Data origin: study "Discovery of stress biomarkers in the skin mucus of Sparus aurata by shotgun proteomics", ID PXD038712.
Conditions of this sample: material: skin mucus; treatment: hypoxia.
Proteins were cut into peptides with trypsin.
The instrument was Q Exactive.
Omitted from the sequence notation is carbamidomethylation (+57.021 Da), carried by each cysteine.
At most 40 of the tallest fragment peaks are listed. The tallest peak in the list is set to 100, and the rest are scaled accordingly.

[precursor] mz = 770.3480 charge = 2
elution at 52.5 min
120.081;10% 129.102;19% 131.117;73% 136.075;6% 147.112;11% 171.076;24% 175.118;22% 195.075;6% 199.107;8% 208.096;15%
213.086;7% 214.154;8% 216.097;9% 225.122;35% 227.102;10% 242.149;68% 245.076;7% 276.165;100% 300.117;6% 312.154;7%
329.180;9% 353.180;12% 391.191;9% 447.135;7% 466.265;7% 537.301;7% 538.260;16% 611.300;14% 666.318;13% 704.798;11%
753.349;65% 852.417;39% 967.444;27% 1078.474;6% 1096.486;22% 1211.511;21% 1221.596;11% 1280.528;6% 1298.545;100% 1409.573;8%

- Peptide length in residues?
  Residues: 13.

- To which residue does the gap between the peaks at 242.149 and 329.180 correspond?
  The spacing comes out at 87.031. That corresponds to serine (S), residue mass 87.032.

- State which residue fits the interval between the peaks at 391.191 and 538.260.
  The gap is 147.069, which matches phenylalanine (F), residue mass 147.068.

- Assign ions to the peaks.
  m/z 120.081: F immonium
m/z 175.118: y1
m/z 214.154: a2
m/z 216.097: internal QS
m/z 225.122: b2-NH3
m/z 242.149: b2
m/z 245.076: internal DE
m/z 276.165: y2
m/z 312.154: b3-NH3
m/z 329.180: b3
m/z 391.191: y3
m/z 447.135: internal SDED
m/z 538.260: y4
m/z 666.318: y5
m/z 704.798: y12-H2O^2
m/z 753.349: y6
m/z 852.417: y7
m/z 967.444: y8
m/z 1078.474: y9-H2O
m/z 1096.486: y9
m/z 1211.511: y10
m/z 1280.528: y11-H2O
m/z 1298.545: y11
m/z 1409.573: y12-NH3

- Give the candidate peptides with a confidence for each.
  LQSDEDVSQFDTR [99%]

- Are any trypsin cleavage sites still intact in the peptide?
  None were missed.

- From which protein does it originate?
  Ribosomal protein S6 kinase beta-2 (RPS6KB2, A0A671V0C7), residues 351 to 363.

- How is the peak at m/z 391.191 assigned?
  That peak, m/z 391.191, is y3: the last 3 residues (DTR), charge 1+.

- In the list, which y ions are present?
  y1, y2, y3, y4, y5, y6, y7, y8, y9, y10 and y11.